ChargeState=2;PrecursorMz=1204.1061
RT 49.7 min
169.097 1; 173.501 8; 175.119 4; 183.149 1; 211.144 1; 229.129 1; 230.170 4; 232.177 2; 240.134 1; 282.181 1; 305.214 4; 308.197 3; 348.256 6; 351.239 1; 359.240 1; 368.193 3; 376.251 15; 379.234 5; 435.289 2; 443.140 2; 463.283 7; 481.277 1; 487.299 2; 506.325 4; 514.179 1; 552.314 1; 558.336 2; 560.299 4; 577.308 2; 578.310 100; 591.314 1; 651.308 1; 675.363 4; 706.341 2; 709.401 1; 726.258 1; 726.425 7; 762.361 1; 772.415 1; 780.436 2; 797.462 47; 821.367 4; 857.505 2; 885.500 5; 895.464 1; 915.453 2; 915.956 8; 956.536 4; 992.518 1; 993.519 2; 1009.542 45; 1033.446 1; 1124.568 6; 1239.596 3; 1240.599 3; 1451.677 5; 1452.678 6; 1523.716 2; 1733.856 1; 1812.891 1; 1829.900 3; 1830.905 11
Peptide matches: {"(tmtpro)-ASDPPLAPDDDPDAPAAQLAR": 0.99}
Molecular formula: C97[13C]7H164N26[15N]2O37 | Calculated mass: 2406.1988 Da | Precursor mass error: -0.5 ppm | Intensity explained: 85% | Cleavages seen: 16 of 20 | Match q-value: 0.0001 | Protein: ProSAAS (Pcsk1n, Q9QXU9) | Protein's organism: Rattus norvegicus
Fragment annotation: 175.119 -> y1 +R | 359.240 -> y3 +LA | 487.299 -> y4 +Q | 558.336 -> y5 +A | 726.425 -> y7 +PA | 797.462 -> y8 +A | 1009.542 -> y10 +PD | 1124.568 -> y11 +D | 1239.596 -> y12 +D | 1451.677 -> y14 +PD | 1829.900 -> y18 | 915.453 -> y18(2+) | 376.251 -> b1 +(tmtpro)-A | 463.283 -> b2 +S | 578.310 -> b3 +D | 675.363 -> b4 +P | 772.415 -> b5 +P | 885.500 -> b6 +L | 956.536 -> b7 +A | 229.129 -> y2-NH3 | 709.401 -> y7-NH3 | 780.436 -> y8-NH3 | 895.464 -> y9-NH3 | 992.518 -> y10-NH3 | 1812.891 -> y18-NH3 | 560.299 -> b3-H2O | 348.256 -> a1 | 435.289 -> a2 | 857.505 -> a6 | 169.097 -> int. AP | 183.149 -> int. PL-CO | 211.144 -> int. PL | 240.134 -> int. APA | 282.181 -> int. PLA | 308.197 -> int. PPL | 368.193 -> int. PAAQ | 379.234 -> int. PPLA | 443.140 -> int. PDDD | 481.277 -> int. PAAQL | 552.314 -> int. PAAQLA | 591.314 -> int. PPLAPD | 305.214 -> tag ion | 993.519 -> y10-NH3 iso1 | 1240.599 -> y12 iso1 | 1452.678 -> y14 iso1

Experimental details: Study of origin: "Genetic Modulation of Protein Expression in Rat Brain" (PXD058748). This sample is of Rattus norvegicus origin. Sample details: material: whole brain. Digest: trypsin. MS/MS on Orbitrap Fusion, fragmentation by HCD.